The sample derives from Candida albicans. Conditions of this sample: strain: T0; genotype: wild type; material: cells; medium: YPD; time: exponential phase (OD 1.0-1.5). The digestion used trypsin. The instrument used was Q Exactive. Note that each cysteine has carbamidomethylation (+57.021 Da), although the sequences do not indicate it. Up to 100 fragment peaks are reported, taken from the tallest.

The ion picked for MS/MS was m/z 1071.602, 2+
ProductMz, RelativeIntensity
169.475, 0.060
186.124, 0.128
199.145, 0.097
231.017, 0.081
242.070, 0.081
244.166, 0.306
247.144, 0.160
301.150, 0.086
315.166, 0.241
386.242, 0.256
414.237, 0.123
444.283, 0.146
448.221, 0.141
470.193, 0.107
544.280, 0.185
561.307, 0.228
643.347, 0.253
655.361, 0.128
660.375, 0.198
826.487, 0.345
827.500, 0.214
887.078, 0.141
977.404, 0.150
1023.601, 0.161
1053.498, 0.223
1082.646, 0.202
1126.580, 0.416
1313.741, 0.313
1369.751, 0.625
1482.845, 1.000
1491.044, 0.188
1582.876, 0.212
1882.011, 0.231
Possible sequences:
#1 LSNVFVIGTEAGKPWVSLPK [very likely]
Mods: none; Formula: C101H160N24O27; Calculated monoisotopic mass: 2141.1885 Da; Explained intensity: 65%; Neutral mass: 2141.189 Da
Peaks accounted for: internal GK = 186.124, y2 = 244.166, internal VF = 247.144, internal SNV = 301.150, b3 = 315.166, a4 = 386.242, b4 = 414.237, y4 = 444.283, internal SNVF = 448.221, b5-17 = 544.280, b5 = 561.307, b6-17 = 643.347, b6 = 660.375, y7 = 826.487, y10 = 1082.646, y13 = 1369.751, y14 = 1482.845, b18-17 = 1882.011